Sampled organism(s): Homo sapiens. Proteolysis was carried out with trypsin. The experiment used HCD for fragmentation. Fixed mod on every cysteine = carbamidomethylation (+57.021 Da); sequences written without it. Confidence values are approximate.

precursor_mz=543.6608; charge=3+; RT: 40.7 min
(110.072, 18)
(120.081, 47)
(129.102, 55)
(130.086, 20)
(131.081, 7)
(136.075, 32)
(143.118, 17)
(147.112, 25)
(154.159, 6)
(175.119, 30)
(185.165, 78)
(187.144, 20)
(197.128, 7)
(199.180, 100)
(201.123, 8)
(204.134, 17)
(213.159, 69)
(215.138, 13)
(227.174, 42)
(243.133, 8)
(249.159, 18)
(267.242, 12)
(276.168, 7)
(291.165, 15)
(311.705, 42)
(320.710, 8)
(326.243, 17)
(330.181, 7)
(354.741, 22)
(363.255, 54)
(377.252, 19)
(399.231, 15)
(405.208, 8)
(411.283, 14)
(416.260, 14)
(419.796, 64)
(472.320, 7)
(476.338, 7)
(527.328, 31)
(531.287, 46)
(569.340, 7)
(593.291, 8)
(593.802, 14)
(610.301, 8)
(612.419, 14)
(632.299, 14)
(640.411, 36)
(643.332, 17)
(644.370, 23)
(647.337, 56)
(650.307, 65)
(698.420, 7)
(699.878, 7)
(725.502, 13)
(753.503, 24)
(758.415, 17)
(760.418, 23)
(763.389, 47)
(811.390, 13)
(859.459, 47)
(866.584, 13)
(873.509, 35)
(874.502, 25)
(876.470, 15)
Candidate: REIKLLLLGTSNSGK - 99%
Modified residues: none
Theoretical neutral mass: 1627.9621 Da
Error: -0.9 ppm
Backbone bonds with an ion: 11 of 14
Protein match: Guanine nucleotide-binding protein G(z) subunit alpha (GNAZ, P19086)
Protein positions: 32-46
Order not shown by the fragments: R1-I3, T10-S11
Labelled peaks: 147.112 is y1; 204.134 is y2; 291.165 is y3; 405.208 is y4; 593.291 is y6; 650.307 is y7; 763.389 is y8; 876.470 is y9; 399.231 is b3; 527.328 is b4; 640.411 is b5; 320.710 is b5 2+; 753.503 is b6; 377.252 is b6 2+; 866.584 is b7; 129.102 is y1-H2O; 130.086 is y1-NH3; 632.299 is y7-H2O; 859.459 is y9-NH3; 311.705 is b5-H2O 2+; 612.419 is a5; 725.502 is a6